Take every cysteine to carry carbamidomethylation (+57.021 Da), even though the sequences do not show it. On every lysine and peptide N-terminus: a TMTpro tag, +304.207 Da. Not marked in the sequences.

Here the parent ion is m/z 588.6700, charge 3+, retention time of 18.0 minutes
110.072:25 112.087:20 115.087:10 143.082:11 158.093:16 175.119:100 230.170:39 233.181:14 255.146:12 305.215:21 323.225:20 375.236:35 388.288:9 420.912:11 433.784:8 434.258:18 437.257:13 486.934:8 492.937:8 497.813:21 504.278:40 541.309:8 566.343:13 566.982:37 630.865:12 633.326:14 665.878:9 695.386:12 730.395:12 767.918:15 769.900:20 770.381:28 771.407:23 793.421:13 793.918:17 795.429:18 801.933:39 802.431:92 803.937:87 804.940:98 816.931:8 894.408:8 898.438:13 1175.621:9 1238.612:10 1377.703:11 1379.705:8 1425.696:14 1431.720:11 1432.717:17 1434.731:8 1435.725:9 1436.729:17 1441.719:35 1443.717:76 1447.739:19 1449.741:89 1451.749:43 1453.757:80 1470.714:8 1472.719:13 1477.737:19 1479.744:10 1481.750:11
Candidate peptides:
#1 EKQHEESLR - 0.99
PTMs: only the fixed ones; Calculated monoisotopic mass: 1762.9823 Da; Matched intensity: 26%; Cleavages seen: 7 of 8; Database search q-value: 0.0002; Organism: Homo sapiens
Fragment annotation:
- 175.119: y1 +R
- 375.236: y3 +SL
- 504.278: y4 +E
- 633.326: y5 +E
- 770.381: y6 +H
- 898.438: y7 +Q
- 665.878: y8²⁺ +K
- 434.258: b1 +E
- 433.784: b2²⁺ +K
- 497.813: b3²⁺ +Q
- 566.343: b4²⁺ +H
- 630.865: b5²⁺ +E
- 695.386: b6²⁺ +E
- 158.093: y1-NH3
- 730.395: b7-NH3²⁺
- 110.072: immonium H
- 112.087: immonium R-NH3
- 305.215: cleaved tag

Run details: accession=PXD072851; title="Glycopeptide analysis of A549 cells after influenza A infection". The sample: organism: Homo sapiens; influenza A virus; strain: A549; material: cells; fraction: F13. Proteins were digested with trypsin. Ion dissociation was performed by HCD.